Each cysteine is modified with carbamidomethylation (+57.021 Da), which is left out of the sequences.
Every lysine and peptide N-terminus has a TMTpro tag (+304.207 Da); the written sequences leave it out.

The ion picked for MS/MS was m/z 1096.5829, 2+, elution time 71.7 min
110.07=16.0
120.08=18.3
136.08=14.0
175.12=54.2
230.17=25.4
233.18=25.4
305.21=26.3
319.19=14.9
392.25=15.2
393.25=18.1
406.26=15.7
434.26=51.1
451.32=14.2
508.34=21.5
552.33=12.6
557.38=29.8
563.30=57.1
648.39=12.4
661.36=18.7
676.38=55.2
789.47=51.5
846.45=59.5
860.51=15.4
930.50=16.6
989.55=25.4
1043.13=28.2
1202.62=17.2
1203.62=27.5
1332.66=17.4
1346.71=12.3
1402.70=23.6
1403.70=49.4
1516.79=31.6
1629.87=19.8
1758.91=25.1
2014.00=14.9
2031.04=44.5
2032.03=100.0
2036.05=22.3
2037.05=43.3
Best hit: EELIAELQ[Deamidated]DCEGLIVR, 0.95
Mods: deamidation on Q8
Elemental formula: C88[13C]7H159N21[15N]2O33S
Precursor error: +6.6 ppm
Intensity explained: 52%
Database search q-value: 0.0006
Neutral mass: 2191.151 Da
Marked peaks:
175.12 y1
305.21 cleaved tag
406.26 a1
434.26 b1
557.38 y5
563.30 b2
648.39 a3
676.38 b3
789.47 b4
846.45 y7
860.51 b5
989.55 b6
1203.62 y10
1332.66 y11
1346.71 b9
1403.70 y12
1629.87 y14
1758.91 y15

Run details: The sample was obtained from Homo sapiens. The proteins underwent trypsin digestion. Run on Q Exactive HF, fragmented with HCD.